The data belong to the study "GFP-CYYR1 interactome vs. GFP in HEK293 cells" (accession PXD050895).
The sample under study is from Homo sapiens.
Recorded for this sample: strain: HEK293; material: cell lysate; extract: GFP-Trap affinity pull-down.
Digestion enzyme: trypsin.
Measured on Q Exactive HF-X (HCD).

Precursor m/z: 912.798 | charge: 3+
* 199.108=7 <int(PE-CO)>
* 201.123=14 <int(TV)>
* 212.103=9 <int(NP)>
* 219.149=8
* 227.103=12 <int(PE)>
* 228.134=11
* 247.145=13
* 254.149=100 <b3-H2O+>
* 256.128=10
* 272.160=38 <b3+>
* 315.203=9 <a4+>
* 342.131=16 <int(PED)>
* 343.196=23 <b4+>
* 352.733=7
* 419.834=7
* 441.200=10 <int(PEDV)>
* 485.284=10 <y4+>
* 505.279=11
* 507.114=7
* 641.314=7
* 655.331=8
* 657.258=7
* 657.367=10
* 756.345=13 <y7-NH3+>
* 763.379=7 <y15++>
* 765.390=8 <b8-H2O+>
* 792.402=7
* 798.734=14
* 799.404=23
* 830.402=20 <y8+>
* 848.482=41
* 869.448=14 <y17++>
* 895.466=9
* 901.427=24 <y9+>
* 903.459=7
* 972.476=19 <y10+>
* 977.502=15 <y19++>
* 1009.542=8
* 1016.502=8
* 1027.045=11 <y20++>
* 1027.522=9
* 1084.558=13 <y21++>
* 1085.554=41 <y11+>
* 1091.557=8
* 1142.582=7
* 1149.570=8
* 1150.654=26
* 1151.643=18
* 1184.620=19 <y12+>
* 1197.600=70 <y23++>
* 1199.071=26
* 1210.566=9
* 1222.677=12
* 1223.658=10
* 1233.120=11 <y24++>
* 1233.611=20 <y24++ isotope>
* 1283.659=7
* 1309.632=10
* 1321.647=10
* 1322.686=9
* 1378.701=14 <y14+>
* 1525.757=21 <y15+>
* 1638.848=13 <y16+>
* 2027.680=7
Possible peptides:
- ATVAPEDVSEVIFGHVLAAGCGQNPVR, probability 99%
Chemical formula: C119H190N34O38S; Calculated mass: 2735.3701 Da; Intensity explained: 60%; Backbone bonds with an ion: 15 of 26; Source protein: Acetyl-CoA acetyltransferase, cytosolic (ACAT2, Q9BWD1); Species: Homo sapiens; Measured neutral mass: 2735.372 Da